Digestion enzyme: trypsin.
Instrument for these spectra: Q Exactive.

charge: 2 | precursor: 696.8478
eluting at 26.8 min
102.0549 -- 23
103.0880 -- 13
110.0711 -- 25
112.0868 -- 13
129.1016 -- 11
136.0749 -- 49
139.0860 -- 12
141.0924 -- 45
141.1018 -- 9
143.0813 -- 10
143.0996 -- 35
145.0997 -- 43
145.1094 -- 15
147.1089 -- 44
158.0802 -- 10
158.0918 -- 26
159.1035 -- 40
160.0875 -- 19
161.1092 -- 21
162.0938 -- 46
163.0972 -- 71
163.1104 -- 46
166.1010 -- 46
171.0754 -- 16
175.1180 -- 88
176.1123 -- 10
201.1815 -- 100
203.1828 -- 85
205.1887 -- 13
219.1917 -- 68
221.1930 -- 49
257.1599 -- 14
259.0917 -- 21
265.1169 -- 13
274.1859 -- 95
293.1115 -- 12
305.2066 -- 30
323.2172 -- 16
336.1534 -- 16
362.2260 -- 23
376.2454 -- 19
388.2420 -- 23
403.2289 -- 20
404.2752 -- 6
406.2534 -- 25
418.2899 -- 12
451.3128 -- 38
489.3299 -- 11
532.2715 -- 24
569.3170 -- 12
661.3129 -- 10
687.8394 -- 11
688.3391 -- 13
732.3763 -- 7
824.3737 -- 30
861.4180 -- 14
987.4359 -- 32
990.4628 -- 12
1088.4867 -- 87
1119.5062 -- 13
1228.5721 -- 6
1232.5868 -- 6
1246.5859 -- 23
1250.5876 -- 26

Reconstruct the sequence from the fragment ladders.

For precursor m/z 696.8478 and charge 2+: neutral mass 1391.681 Da.

Take water plus a proton (19.018) as the start and read the y series from the C-terminus:
y1 175.1180: +156.1002 = R
y2 274.1859: +99.0679 = V
y3 403.2289: +129.0430 = E
y4 532.2715: +129.0426 = E
y5 661.3129: +129.0414 = E
y6 824.3737: +163.0608 = Y
y7 987.4359: +163.0622 = Y
Intact peptide (MH+) less the final y ion: 405.25 = T with the terminal +304.21

b series, read from the N-terminus, starting from a proton (1.007):
b1 406.2534: +405.2461 = T with the terminal +304.21
b2 569.3170: +163.0636 = Y
b3 732.3763: +163.0593 = Y
b4 861.4180: +129.0417 = E
b5 990.4628: +129.0448 = E
b6 1119.5062: +129.0434 = E
What remains between the final b ion and the whole peptide (MH+, less water)? 255.17 = a gap that could be R + V

The peptide in the match is (itraq8)-TYYEEEVR, at 1391.688 Da by calculation.

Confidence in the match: 99%
Annotated peaks:
274.1859: y2
175.1180: y1
136.0749: immonium Y
987.4359: y7
824.3737: y6
158.0918: y1-NH3
406.2534: b1
532.2715: y4
102.0549: immonium E
403.2289: y3
861.4180: b4
257.1599: y2-NH3
1119.5062: b6
112.0868: immonium R-NH3
688.3391: prec-NH3++
569.3170: b2
990.4628: b5
687.8394: prec-H2O++
661.3129: y5
732.3763: b3